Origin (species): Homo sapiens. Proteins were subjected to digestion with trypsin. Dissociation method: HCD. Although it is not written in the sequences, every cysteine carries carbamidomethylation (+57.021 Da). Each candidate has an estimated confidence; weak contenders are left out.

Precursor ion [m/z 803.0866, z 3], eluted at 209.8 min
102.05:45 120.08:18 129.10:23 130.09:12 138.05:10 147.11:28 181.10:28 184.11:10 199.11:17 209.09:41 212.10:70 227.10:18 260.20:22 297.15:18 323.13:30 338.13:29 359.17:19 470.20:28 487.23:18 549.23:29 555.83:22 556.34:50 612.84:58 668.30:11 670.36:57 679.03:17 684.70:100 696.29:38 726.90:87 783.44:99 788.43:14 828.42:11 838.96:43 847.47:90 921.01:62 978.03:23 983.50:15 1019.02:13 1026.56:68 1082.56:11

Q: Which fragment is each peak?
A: 147.11 y1 | 260.20 y2 | 556.34 y5 | 555.83 y10^2 | 612.84 y11^2 | 670.36 y12^2 | 726.90 y13^2 | 783.44 y14^2 | 847.47 y15^2 | 921.01 y16^2 | 978.03 y17^2 | 1026.56 y18^2 | 684.70 y18^3 | 227.10 b2 | 129.10 y1-H2O | 130.09 y1-NH3 | 838.96 y15-NH3^2 | 1082.56 y19-NH3^2 | 209.09 b2-H2O | 338.13 b3-H2O | 549.23 b5-H2O | 696.29 b6-H2O | 102.05 a1 | 199.11 a2 | 184.11 internal PN-CO | 212.10 internal PN | 297.15 internal PAQ | 359.17 internal PNF | 487.23 internal PNFQ | 120.08 immonium F

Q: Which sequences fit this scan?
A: EPEPNFQLLDNPARVMPAQLK
Match probability: 99%
Other possibilities: -